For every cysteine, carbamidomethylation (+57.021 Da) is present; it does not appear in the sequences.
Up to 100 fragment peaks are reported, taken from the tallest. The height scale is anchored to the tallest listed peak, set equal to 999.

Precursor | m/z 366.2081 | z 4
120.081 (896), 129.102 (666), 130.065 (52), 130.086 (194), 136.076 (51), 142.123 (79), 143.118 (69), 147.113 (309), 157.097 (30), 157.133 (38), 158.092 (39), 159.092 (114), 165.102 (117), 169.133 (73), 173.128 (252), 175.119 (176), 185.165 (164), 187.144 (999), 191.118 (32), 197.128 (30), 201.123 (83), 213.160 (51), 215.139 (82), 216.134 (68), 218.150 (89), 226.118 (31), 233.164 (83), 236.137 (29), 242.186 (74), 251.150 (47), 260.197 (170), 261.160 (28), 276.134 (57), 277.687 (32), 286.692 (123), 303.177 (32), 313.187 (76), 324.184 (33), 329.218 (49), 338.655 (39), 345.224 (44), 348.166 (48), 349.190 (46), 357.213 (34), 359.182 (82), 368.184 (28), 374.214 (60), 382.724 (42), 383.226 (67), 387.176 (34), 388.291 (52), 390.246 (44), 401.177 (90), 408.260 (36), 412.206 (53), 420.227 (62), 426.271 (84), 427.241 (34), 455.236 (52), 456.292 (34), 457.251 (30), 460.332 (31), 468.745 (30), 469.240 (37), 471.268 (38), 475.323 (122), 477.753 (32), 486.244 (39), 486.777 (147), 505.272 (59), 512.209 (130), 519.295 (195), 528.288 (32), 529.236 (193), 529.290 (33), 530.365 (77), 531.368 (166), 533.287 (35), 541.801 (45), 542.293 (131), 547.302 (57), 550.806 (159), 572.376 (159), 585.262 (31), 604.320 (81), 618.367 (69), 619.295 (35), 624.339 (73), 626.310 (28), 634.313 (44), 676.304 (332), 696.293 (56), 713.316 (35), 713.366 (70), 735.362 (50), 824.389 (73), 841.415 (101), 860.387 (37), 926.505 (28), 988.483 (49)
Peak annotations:
147.113	y1+
260.197	y2+
388.291	y3+
475.323	y4+
572.376	y5+
286.692	y5++
486.777	y8++
550.806	y9++
624.339	y10++
215.139	b2+
129.102	y1-H2O+
130.086	y1-NH3+
242.186	y2-H2O+
277.687	y5-H2O++
541.801	y9-H2O++
542.293	y9-NH3++
197.128	b2-H2O+
187.144	a2+
313.187	internal-PSK
329.218	internal-SKI
401.177	internal-ERD
426.271	internal-PSKI
529.236	internal-QERD
120.081	immonium F
Call: TIFQERDPSKIK [high]
Elemental formula: C65H108N18O20; Monoisotopic mass: 1460.7987 Da; Precursor mass error: +3.1 ppm; Intensity explained: 50%; Protein: Glyceraldehyde-3-phosphate dehydrogenase (GAPDH, P04406); Species: Homo sapiens; Observed mass: 1460.803 Da; Order taken from the database: T1-I2, E5-D7

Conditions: The sample was obtained from Homo sapiens. The peptide ions were fragmented by HCD.